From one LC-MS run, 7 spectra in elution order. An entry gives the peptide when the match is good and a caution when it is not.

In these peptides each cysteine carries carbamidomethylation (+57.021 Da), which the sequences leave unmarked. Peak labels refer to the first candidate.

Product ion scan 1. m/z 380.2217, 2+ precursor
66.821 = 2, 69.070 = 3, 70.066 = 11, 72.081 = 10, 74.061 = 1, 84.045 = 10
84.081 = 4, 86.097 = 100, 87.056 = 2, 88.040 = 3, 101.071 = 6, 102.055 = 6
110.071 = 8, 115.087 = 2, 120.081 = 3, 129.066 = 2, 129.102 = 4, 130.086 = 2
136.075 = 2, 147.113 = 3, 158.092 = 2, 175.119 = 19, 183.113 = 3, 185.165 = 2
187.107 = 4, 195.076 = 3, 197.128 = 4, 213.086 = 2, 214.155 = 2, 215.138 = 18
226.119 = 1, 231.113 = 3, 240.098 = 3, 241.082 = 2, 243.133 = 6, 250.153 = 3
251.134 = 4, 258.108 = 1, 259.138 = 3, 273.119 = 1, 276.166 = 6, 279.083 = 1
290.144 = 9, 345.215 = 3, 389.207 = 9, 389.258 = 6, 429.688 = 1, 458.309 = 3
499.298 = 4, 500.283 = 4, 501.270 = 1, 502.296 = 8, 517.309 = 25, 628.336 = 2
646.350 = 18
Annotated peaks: no assignments
Sequence: unassigned

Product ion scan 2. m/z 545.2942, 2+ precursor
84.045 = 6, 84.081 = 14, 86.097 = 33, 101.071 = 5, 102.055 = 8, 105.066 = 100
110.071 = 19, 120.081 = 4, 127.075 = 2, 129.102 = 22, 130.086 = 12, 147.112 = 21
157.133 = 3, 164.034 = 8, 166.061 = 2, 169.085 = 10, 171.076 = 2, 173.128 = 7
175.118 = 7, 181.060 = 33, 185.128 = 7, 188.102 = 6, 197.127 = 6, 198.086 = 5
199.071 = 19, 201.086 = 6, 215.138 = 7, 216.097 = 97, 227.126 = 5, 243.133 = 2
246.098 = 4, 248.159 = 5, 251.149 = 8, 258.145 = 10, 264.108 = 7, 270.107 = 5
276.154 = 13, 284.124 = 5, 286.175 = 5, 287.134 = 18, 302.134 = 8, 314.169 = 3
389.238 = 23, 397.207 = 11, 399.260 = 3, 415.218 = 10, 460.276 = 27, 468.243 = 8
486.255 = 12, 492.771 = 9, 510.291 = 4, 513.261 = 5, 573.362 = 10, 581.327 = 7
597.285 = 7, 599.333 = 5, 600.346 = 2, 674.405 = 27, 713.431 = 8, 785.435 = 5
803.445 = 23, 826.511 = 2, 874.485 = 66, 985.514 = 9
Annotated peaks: y1 +K at 147.112; y2 +E at 276.154; y3 +L at 389.238; y4 +A at 460.276; y5 +I at 573.362; y6 +T at 674.405; y7 +E at 803.445; y8 +A at 874.485; b2 +SQ at 216.097; b3 +A at 287.134; y1-H2O at 129.102; y1-NH3 at 130.086; y2-H2O at 258.145; y7-H2O at 785.435; y9-NH3 at 985.514; y9-H2O 2+ at 492.771; b2-H2O at 198.086; b2-NH3 at 199.071; b3-NH3 at 270.107; a2 at 188.102; int. IA-CO at 157.133; int. IA at 185.128; int. TI-H2O at 197.127; int. AE at 201.086; int. TI at 215.138; int. LE at 243.133; int. AET-H2O at 284.124; int. TIA at 286.175; int. AET at 302.134; int. ALE at 314.169; int. TIAL at 399.260; int. AETI at 415.218; imm(E-H2O) at 84.045; imm(K-NH3) at 84.081; imm(L/I) at 86.097; imm(Q) at 101.071; imm(E) at 102.055
Sequence: SQAETIALEK
Match probability: 99%
Modified residues: none | Taxon: Mus musculus

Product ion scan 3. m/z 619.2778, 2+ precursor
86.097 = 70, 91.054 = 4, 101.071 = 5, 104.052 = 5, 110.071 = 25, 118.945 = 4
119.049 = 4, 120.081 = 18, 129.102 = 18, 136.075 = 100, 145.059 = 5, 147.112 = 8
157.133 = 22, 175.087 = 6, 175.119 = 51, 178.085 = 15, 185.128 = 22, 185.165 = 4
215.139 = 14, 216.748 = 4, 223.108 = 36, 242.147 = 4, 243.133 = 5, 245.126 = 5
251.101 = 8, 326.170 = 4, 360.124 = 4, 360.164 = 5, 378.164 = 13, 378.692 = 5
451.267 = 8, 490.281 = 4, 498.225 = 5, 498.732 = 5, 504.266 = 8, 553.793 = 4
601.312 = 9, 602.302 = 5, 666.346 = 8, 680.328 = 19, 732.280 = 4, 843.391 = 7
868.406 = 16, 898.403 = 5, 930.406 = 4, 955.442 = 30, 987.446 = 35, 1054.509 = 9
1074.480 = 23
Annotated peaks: y1 +R at 175.119; y3 +YL at 451.267; y5 +ND at 680.328; y6 +Y at 843.391; y8 +GS at 987.446; y9 +S at 1074.480; b2 +YS at 251.101; a2 at 223.108; int. SG at 145.059; imm(L/I) at 86.097; imm(Y) at 136.075
Sequence: YSGSYNDYLR
Match probability: 99%
Modified residues: none | Taxon: Mus musculus

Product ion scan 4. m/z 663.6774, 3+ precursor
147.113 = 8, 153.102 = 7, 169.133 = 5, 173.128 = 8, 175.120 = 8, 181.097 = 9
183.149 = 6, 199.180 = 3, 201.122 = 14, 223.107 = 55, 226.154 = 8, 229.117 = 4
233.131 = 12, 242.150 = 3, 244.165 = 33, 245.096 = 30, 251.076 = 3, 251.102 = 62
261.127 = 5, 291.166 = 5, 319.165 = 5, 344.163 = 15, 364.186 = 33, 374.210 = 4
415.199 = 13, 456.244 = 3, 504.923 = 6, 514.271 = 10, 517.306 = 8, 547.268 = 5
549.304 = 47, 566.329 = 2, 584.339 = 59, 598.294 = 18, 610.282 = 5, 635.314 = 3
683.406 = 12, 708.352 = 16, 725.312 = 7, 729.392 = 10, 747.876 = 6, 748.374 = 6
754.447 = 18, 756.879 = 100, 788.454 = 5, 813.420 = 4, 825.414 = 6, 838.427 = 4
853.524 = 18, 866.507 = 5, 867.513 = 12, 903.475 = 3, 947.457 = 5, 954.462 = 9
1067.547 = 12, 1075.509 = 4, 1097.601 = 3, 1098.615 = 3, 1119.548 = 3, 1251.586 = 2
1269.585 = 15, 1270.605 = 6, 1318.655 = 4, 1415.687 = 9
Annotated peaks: y1 +K at 147.113; y2 +P at 244.165; y5 +SSE at 547.268; y7 +KI at 788.454; y8 +D at 903.475; y10 +TD at 1119.548; y12 +AQ at 1318.655; y13 +P at 1415.687; y13 2+ at 708.352; y14 2+ +P at 756.879; y15 2+ +L at 813.420; b2 +SY at 251.102; b3 +L at 364.186; y2-H2O at 226.154; y14-H2O 2+ at 747.876; y14-NH3 2+ at 748.374; a2 at 223.107; int. IS-CO at 173.128; int. IS at 201.122; int. PPAQTD at 610.282
Sequence: SYLLPPAQTDDKISSEPK
Match probability: 99%
Modified residues: none | Taxon: Mus musculus

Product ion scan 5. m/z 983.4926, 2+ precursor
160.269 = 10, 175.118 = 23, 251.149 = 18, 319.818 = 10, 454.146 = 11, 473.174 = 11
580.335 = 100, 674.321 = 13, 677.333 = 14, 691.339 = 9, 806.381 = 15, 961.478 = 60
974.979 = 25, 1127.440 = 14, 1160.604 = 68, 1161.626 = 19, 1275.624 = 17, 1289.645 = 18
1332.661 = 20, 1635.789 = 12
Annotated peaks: y1 +R at 175.118; y6 at 691.339; y11 at 1160.604; y12 +E at 1289.645; b6 at 677.333; b7 +E at 806.381; b12 at 1275.624; b13 +G at 1332.661; y6-NH3 at 674.321; precursor-NH3 2+ at 974.979
Sequence: (pyro)-QPTPNREPTSLAGPSQFR
Match probability: 90%
Modified residues: cyclisation to pyroglutamate on the N-terminus | Taxon: Mus musculus

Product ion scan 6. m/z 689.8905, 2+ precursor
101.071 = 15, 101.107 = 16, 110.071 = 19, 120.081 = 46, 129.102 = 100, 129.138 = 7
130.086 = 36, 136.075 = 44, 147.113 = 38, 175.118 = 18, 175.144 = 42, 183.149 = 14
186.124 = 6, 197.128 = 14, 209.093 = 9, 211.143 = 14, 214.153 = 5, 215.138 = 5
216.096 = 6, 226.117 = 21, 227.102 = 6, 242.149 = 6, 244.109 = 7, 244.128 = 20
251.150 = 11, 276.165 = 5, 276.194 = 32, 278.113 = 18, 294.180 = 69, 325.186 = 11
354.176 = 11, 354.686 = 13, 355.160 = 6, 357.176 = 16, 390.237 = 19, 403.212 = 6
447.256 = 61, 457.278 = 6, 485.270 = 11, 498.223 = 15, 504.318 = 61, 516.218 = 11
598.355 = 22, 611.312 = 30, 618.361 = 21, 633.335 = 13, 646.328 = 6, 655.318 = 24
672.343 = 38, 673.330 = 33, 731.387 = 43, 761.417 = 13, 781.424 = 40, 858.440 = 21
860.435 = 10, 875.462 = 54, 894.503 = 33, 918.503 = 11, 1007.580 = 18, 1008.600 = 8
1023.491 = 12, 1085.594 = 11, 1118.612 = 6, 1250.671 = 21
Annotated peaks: y1 +K at 147.113; y2 +F at 294.180; y4 +PL at 504.318; y5 +N at 618.361; y6 +Y at 781.424; y7 +L at 894.503; y8 +L at 1007.580; y10 +DQ at 1250.671; b2 +KD at 244.128; b4 +QL at 485.270; b5 +L at 598.355; b6 +Y at 761.417; b7 +N at 875.462; b9 +PL at 1085.594; y1-H2O at 129.102; y1-NH3 at 130.086; y3-NH3 at 390.237; y9-NH3 at 1118.612; b2-H2O at 226.117; b2-NH3 at 227.102; b3-H2O at 354.176; b3-NH3 at 355.160; b7-NH3 at 858.440; a1 at 101.107; a4 at 457.278; int. PL-CO at 183.149; int. PL at 211.143; int. QL-CO at 214.153; int. QL at 242.149; int. YN at 278.113; int. NPL at 325.186; int. DQL at 357.176; imm(Q) at 101.071; imm(F) at 120.081; imm(Y) at 136.075
Sequence: KDQLLYNPLFK
Match probability: 99%
Modified residues: none | Taxon: Mus musculus

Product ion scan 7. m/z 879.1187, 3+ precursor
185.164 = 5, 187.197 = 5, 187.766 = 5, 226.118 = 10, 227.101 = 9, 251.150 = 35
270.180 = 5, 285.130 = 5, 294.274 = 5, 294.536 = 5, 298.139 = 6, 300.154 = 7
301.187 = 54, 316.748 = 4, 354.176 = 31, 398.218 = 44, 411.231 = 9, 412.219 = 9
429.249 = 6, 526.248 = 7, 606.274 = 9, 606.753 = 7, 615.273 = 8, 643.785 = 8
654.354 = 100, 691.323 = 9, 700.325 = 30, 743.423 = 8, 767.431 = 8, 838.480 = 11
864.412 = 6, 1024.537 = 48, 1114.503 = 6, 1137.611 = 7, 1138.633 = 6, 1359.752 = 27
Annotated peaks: y3 +PGK at 301.187; y4 +Q at 429.249; y6 +PQ at 654.354; y7 +L at 767.431; y8 +A at 838.480; y10 +GE at 1024.537; y11 +L at 1137.611; b10 at 1114.503; b11 2+ +D at 615.273; b13 2+ +LG at 700.325; y4-NH3 at 412.219; y8-NH3 2+ at 411.231; b11-H2O 2+ at 606.274; b11-NH3 2+ at 606.753; b13-H2O 2+ at 691.323; int. PQ at 226.118; int. EP at 227.101; int. LGV at 270.180; int. PEA at 298.139; int. ALD at 300.154; int. PQQ at 354.176; int. PEALD at 526.248
Sequence: QNGM(ox)KEPEALDLGVLGEALPQQPGK
Match probability: 90%
Modified residues: oxidation on M4 | Taxon: Mus musculus

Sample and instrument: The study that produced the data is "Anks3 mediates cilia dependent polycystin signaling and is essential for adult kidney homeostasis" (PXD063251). Origin (species): Mus musculus. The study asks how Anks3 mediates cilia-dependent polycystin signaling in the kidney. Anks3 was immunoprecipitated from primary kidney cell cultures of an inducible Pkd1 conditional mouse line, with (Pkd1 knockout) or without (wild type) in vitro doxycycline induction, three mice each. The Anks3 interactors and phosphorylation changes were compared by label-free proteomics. Experimental condition: strain: Pkd1 flox/flox; Pax8rtTA; TetOCre; material: primary kidney cell culture; extract: anti-Anks3 immunoprecipitate, 75 kDa gel band. The sample was digested using trypsin. Instrument | Q Exactive Plus.